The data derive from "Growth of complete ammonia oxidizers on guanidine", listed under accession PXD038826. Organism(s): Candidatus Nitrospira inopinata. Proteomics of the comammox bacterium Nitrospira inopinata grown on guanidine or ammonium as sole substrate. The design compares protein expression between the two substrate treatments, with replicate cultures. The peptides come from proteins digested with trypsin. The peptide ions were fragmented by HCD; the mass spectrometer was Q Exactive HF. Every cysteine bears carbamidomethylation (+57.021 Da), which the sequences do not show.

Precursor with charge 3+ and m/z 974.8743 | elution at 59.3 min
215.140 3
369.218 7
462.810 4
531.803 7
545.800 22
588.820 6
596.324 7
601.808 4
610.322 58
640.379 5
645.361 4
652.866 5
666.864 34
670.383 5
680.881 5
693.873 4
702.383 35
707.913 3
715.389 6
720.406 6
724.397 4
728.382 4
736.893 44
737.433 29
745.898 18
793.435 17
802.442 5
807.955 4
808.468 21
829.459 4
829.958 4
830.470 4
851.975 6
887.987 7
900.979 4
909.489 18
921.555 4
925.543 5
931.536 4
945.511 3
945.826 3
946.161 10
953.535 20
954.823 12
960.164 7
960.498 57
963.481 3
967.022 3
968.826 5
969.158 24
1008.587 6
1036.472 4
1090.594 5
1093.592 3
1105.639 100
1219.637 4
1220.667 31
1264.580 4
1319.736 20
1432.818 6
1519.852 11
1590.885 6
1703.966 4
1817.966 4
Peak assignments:
640.379 → y6
737.433 → y7 +P
369.218 → y7²⁺
808.468 → y8 +A
921.555 → y9 +I
1008.587 → y10 +S
1105.639 → y11 +P
1220.667 → y12 +D
1319.736 → y13 +V
1432.818 → y14 +L
1519.852 → y15 +S
1590.885 → y16 +A
1703.966 → y17 +L
670.383 → b5
953.535 → b8 +PSV
1090.594 → b9 +H
545.800 → b9²⁺
1219.637 → b10 +E
610.322 → b10²⁺
666.864 → b11²⁺ +L
702.383 → b12²⁺ +A
745.898 → b13²⁺ +S
802.442 → b14²⁺ +L
851.975 → b15²⁺ +V
1817.966 → b16 +D
909.489 → b16²⁺
1093.592 → b20²⁺
720.406 → y7-NH3
707.913 → y14-H2O²⁺
601.808 → b10-NH3²⁺
693.873 → b12-NH3²⁺
736.893 → b13-H2O²⁺
793.435 → b14-H2O²⁺
900.979 → b16-NH3²⁺
925.543 → a8
215.140 → internal TL
Peptide candidates:
1. K(carb)GWRVPSVHELASLVDPSIAPPGPTLR: favoured, 75%
2. (carb)-KGWRVPSVHELASLVDPSIAPPGPTLR: outside chance, 10%
Same sequence; the site is what is uncertain.
Protein's organism: Candidatus Nitrospira